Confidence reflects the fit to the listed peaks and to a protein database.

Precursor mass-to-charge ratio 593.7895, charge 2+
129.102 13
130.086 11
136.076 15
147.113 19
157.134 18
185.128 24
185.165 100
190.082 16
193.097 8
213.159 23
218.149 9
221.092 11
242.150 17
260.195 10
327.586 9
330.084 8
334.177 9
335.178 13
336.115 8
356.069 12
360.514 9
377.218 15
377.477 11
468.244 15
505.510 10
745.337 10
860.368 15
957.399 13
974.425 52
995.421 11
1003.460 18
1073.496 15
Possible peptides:
1. IVNDNYSYAK, probability 99%
Precursor mass error: -1.8 ppm
Matched intensity: 57%
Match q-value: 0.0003
From protein: Nucleolar protein 56 (LOC112293418, A9RLI9)
Protein positions: 206-215
Organism: Physcomitrium patens
Precursor neutral mass: 1185.564 Da
Residues the ladder does not order: N5-Y6, S7-Y8
Peak identities:
a2	185.165
y8	974.425
b2	213.159
y1	147.113
y9	1073.496
y4	468.244
Y immonium	136.076
y7	860.368
y1-18	129.102
y8-17	957.399
y1-17	130.086
y6	745.337
y2	218.149

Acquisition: Species sampled: Physcomitrium patens. The study asks how loss of the plastid/mitochondrial glutathione reductase GR1 affects the moss proteome and redox balance. Wild-type background (redox sensor line) and gr1 knockout protonema were metabolically labelled with 15N and mixed, under low light or after 1 h of high light, with one label swap per light condition. The proteins had been digested by trypsin. Peptides were fragmented with HCD and the spectra were recorded on Q Exactive.